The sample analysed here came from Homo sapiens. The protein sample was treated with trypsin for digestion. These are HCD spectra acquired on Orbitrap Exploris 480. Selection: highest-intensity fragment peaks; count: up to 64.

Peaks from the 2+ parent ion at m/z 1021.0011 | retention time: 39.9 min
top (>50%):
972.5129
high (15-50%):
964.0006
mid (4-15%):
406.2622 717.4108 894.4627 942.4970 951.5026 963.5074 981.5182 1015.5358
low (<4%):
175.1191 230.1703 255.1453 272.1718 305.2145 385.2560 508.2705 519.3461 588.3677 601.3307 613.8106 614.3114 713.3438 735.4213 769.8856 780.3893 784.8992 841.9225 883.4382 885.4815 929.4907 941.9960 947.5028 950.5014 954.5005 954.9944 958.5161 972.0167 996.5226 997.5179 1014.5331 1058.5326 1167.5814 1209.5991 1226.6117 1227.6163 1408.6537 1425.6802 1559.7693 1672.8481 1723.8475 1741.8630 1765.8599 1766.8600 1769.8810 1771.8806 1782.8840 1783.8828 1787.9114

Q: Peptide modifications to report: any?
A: Yes. Modification list: a TMTpro tag on the N-terminus and phosphorylation on S3.

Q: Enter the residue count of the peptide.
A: It has 14 residues.

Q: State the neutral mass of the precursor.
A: The neutral mass is 2039.988 Da, from (m/z − 1.00728) × 2.

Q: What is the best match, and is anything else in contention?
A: (+304.21)-TIS(+79.97)EPDEQRSELPR
Probability correct: 0.99

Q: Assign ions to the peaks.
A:
mz,ion
175.1191,y1
255.1453,y2-NH3
272.1718,y2
305.2145,whole tag
385.2560,y3
406.2622,b1
519.3461,b2
588.3677,b3-H3PO4
601.3307,y5
613.8106,y10^2
717.4108,b4-H3PO4
929.4907,b6-H3PO4
972.0167,prec-H3PO4^2
996.5226,y8-H2O
1014.5331,y8
1015.5358,y8 iso1
1058.5326,b7-H3PO4
1226.6117,y10

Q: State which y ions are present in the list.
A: y1, y2, y3, y5, y8 and y10.